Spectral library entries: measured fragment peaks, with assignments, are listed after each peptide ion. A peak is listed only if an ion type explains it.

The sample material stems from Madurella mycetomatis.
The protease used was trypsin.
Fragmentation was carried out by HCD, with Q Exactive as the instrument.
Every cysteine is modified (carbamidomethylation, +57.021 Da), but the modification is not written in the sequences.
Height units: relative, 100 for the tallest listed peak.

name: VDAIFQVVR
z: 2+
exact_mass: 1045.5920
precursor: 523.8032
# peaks
157.133[15] [internal AI-CO]
158.092[13] [y1-NH3]
175.119[48] [y1]
185.128[9] [internal AI]
187.071[4] [internal DA]
187.107[25] [a2]
215.103[74] [b2]
228.132[4] [internal QV]
257.160[26] [y2-NH3]
258.143[6] [a3]
274.186[15] [y2]
276.134[26] [internal FQ]
286.139[33] [b3]
300.154[7] [internal DAI]
327.205[6] [internal QVV]
356.229[5] [y3-NH3]
373.258[10] [y3]
375.203[13] [internal FQV]
484.288[6] [y4-NH3]
501.314[23] [y4]
648.382[100] [y5]
761.467[24] [y6]
832.503[40] [y7]
947.530[34] [y8]
Reliability: 99%

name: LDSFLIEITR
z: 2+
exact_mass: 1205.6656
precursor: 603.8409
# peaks
158.093[27] [y1-NH3]
175.119[40] [y1]
197.129[13] [internal IT-H2O]
201.124[42] [a2]
207.113[45] [internal SF-CO]
215.139[24] [internal IT]
227.176[36] [internal LI]
229.118[43] [b2]
235.106[28] [internal SF]
243.133[16] [internal IE]
259.139[22] [y2-NH3]
276.170[17] [y2]
298.141[19] [b3-H2O]
316.149[23] [b3]
389.249[24] [y3]
518.294[39] [y4]
631.378[100] [y5]
744.462[67] [y6]
891.540[29] [y7]
978.554[39] [y8]
Reliability: 99%

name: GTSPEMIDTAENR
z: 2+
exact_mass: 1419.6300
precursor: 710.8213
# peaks
141.065[14] [b2-H2O]
157.097[10] [internal SP-CO]
158.092[5] [y1-NH3]
159.076[4] [b2]
167.082[5] [internal SP-H2O]
175.119[16] [y1]
185.092[15] [internal SP]
199.071[3] [internal DT-H2O]
199.107[38] [internal PE-CO]
217.081[3] [internal DT]
227.102[76] [internal PE]
228.098[19] [b3-H2O]
272.135[10] [y2-NH3]
289.162[38] [y2]
296.124[14] [internal SPE-H2O]
314.135[23] [internal SPE]
358.141[31] [internal PEM]
401.176[3] [y3-NH3]
418.206[6] [y3]
445.174[5] [internal SPEM]
454.194[5] [b5-H2O]
489.241[13] [y4]
573.261[4] [y5-NH3]
590.289[88] [y5]
687.304[9] [y6-H2O]
705.315[100] [y6]
818.399[83] [y7]
949.439[97] [y8]
1060.476[8] [y9-H2O]
1061.465[7] [y9-NH3]
1078.482[41] [y9]
1175.530[30] [y10]
1262.575[6] [y11]
Reliability: 99%